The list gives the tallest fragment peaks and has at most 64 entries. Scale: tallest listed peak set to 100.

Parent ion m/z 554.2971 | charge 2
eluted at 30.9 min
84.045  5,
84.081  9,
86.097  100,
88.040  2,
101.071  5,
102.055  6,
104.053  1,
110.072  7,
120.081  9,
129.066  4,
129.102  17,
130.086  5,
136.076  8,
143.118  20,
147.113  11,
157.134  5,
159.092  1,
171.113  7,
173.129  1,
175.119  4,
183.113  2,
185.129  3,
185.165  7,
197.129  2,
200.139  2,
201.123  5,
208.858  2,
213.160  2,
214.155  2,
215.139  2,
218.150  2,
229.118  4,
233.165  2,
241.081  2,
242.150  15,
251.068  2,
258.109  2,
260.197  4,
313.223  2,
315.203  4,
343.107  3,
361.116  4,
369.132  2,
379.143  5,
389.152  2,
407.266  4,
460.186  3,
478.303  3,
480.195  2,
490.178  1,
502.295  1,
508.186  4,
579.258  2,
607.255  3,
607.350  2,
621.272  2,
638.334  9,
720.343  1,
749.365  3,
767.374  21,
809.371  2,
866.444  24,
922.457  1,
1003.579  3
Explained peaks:
  147.113 y1 +K
  260.197 y2 +I
  407.266 y3 +F
  478.303 y4 +A
  638.334 y5 +C(cam)
  767.374 y6 +E
  866.444 y7 +V
  129.066 b2 +AG
  242.150 b3 +I
  129.102 y1-H2O
  130.086 y1-NH3
  749.365 y6-H2O
  101.071 a2
  214.155 a3
  143.118 GI-CO internal
  171.113 GI internal
  185.165 IV-CO internal
  201.123 VE-CO internal
  213.160 IV internal
  229.118 VE internal
  343.107 EC(cam)A-H2O internal
  361.116 EC(cam)A internal
  379.143 C(cam)AF internal
  389.152 VEC(cam) internal
  460.186 VEC(cam)A internal
  508.186 EC(cam)AF internal
  84.045 Imm-E-H2O
  84.081 Imm-K-NH3
  86.097 Imm-L/I
  102.055 Imm-E
  120.081 Imm-F
Peptide call: AGIVEC(cam)AFIK - high, 99%
PTMs: carbamidomethylation on C6
Elemental formula: C50H82N12O14S
Mass error: +0.2 ppm
Intensity explained: 80%
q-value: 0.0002
Observed mass: 1106.580 Da
Residues whose order the peaks leave open: A1-G2

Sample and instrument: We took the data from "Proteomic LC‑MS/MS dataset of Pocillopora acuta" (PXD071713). The sample material stems from Pocillopora acuta. Conditions of this sample: material: whole larvae (pool of 10); time: planula larva. Proteolysis: trypsin. The fragmentation method was HCD, and the measurements were made on Q Exactive HF.